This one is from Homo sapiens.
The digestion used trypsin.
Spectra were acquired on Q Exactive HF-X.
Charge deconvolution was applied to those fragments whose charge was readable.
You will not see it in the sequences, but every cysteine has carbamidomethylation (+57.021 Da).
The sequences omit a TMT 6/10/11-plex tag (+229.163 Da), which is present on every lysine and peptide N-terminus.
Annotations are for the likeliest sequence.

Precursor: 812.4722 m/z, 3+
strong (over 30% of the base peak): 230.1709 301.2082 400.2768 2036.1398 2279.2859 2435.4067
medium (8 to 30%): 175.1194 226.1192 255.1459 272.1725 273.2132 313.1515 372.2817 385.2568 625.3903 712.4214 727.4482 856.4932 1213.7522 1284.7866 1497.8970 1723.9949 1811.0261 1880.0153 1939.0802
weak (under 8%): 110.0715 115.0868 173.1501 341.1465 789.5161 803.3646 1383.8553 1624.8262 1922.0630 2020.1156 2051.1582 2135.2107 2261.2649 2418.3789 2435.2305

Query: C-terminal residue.
Arginine, i.e. R.

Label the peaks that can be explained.
| m/z | ion |
|---|---|
| 175.1194 | y1 +R |
| 272.1725 | y2 +P |
| 385.2568 | y3 +L |
| 727.4482 | y6 +TQI |
| 856.4932 | y7 +E |
| 1213.7522 | y8 +K |
| 1284.7866 | y9 +A |
| 1383.8553 | y10 +V |
| 1497.8970 | y11 +N |
| 1723.9949 | y13 +PE |
| 1811.0261 | y14 +S |
| 1939.0802 | y15 +Q |
| 2036.1398 | y16 +P |
| 2135.2107 | y17 +V |
| 301.2082 | b1 +A |
| 400.2768 | b2 +V |
| 625.3903 | b4 +PQ |
| 712.4214 | b5 +S |
| 2051.1582 | b15 |
| 255.1459 | y2-NH3 |
| 1922.0630 | y15-NH3 |
| 273.2132 | a1 |
| 372.2817 | a2 |
| 2435.4067 | prec |
| 226.1192 | int. PQ |
| 313.1515 | int. PQS |
| 341.1465 | int. PEN |
| 230.1709 | whole tag |

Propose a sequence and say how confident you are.
1) AVPQSPENVAKETQILPR [99%]

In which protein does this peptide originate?
Intermembrane lipid transfer protein VPS13C (VPS13C, Q709C8), residues 2067 to 2084.

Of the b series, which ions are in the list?
b1, b2, b4, b5 and b15.